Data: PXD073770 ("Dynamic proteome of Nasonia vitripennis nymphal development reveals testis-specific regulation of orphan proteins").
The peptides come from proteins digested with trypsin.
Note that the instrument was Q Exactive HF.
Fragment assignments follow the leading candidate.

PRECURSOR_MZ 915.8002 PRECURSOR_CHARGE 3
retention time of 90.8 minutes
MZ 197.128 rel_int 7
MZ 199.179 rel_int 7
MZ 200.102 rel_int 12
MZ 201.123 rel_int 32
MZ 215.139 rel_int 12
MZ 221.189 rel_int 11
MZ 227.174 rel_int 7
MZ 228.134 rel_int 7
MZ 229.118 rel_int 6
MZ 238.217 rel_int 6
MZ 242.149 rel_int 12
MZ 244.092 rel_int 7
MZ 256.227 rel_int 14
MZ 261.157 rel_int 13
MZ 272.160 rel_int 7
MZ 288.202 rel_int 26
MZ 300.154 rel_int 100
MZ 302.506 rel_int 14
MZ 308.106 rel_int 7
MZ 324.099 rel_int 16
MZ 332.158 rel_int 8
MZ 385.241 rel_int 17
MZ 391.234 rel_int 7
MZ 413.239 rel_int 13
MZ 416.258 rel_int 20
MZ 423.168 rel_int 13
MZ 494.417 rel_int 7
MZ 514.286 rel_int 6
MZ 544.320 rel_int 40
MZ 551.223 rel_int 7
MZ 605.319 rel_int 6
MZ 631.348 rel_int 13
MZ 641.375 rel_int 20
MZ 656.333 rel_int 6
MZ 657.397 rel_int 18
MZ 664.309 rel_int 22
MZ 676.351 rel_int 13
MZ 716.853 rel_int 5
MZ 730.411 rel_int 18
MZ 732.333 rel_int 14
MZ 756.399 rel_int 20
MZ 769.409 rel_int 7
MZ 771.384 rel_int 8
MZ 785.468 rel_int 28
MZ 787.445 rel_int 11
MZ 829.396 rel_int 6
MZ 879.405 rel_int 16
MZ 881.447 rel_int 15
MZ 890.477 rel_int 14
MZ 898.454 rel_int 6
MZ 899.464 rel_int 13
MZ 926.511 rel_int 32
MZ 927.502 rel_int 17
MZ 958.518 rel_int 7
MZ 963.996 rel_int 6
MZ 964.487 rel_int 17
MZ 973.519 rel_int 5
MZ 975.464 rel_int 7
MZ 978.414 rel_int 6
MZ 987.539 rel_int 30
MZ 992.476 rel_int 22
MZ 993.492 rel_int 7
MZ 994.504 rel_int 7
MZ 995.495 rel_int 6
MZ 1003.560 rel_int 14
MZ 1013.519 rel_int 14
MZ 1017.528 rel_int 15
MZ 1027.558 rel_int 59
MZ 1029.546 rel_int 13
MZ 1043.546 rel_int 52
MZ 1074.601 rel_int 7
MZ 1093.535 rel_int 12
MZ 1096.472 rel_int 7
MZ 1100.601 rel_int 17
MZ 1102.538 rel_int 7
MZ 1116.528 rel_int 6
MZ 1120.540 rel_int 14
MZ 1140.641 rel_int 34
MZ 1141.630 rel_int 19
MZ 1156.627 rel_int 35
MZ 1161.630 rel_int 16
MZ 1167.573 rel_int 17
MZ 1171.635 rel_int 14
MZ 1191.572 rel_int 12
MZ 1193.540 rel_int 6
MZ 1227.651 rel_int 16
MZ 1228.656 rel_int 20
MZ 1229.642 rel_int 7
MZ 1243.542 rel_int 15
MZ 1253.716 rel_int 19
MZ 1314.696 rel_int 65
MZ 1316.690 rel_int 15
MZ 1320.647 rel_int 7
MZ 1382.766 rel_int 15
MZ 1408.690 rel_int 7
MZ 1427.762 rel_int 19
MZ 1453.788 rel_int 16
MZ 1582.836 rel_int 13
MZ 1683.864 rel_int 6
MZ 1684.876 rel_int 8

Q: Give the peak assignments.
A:
y3+ 391.234
y5+ 641.375
y6+ 756.399
y8+ 926.511
y9+ 1027.558
y9++ 514.286
y10+ 1140.641
y11+ 1253.716
y12+ 1382.766
y13+ 1453.788
y14+ 1582.836
y15+ 1683.864
y17++ 963.996
y18++ 1013.519
y19++ 1093.535
b3+ 300.154
b4+ 413.239
y16-NH3++ 898.454
a3+ 272.160
a4+ 385.241
y15+ M+1 1684.876

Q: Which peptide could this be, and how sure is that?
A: LADIFC[Carbamidomethyl]VNETEAELITGIDHLMLK
Probability: 0.99
Runners-up: none